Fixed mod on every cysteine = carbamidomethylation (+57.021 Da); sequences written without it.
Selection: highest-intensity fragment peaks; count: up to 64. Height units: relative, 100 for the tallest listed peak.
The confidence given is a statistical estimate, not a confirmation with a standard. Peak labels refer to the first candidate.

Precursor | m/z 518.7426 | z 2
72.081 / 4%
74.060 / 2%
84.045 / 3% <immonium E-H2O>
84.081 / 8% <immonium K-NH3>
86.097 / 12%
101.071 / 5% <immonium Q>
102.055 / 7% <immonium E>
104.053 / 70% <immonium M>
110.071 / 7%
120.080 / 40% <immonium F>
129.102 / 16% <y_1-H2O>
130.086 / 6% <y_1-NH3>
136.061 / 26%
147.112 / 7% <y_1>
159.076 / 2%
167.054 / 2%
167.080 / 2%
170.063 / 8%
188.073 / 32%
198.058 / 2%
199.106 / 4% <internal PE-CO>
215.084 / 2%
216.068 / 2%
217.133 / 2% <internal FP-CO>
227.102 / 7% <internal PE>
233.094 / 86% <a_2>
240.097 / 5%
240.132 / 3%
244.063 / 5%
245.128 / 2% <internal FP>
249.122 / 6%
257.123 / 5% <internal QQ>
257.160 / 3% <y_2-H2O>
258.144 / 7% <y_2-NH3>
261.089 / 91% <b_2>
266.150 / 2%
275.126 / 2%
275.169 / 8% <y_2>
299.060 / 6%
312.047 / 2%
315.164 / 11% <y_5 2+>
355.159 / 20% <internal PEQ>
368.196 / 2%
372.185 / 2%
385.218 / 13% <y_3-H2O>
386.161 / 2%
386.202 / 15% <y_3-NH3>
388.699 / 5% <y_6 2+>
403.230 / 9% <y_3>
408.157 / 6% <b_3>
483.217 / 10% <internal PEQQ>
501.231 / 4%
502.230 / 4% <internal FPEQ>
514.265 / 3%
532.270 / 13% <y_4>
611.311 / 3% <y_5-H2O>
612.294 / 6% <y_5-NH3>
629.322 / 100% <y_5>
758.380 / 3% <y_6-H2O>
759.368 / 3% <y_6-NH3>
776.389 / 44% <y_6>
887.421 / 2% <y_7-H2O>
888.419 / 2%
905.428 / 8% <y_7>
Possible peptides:
* MEFPEQQK	near certain, 99%
Explained intensity: 81% | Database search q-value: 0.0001 | Species: Rattus norvegicus | Neutral mass: 1035.471 Da

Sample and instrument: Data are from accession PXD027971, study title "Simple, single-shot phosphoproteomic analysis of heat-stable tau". Organisms in this study: Macaca mulatta and Rattus norvegicus. Digestion enzyme: trypsin. The instrument was Q Exactive.